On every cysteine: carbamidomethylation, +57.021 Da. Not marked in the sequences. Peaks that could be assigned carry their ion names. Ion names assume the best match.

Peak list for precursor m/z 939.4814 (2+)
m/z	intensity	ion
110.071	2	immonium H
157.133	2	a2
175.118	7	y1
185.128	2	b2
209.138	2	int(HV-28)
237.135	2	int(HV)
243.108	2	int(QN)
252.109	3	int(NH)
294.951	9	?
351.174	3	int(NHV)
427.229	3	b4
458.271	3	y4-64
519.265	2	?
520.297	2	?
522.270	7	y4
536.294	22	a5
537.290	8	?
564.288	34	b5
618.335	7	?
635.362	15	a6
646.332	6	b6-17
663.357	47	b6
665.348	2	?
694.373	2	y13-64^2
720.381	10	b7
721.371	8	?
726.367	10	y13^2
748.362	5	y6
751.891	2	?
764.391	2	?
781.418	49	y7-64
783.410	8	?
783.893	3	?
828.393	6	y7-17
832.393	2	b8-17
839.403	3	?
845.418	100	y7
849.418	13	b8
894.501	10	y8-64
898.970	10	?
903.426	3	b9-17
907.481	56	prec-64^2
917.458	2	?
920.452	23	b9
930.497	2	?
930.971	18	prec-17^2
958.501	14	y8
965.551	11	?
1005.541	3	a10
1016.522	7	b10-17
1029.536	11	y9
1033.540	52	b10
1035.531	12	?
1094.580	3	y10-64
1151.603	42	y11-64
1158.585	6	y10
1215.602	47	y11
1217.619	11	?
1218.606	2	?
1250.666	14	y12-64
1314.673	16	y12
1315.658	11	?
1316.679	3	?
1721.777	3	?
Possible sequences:
- ALQNHVGEALPPEM[Oxidation]VTR (confidence 0.99)
Mass error: +0.9 ppm | Intensity explained: 85% | Protein: MTOR-associated protein MEAK7 (MEAK7, Q6P9B6) | Position in protein: 49-65 | Species: Homo sapiens | Measured neutral mass: 1876.948 Da | Order not shown by the fragments: A1-L2, Q3-N4, P12-E13, M14-T16

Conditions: This one is from Homo sapiens. Enzyme: trypsin. The fragments were produced by HCD.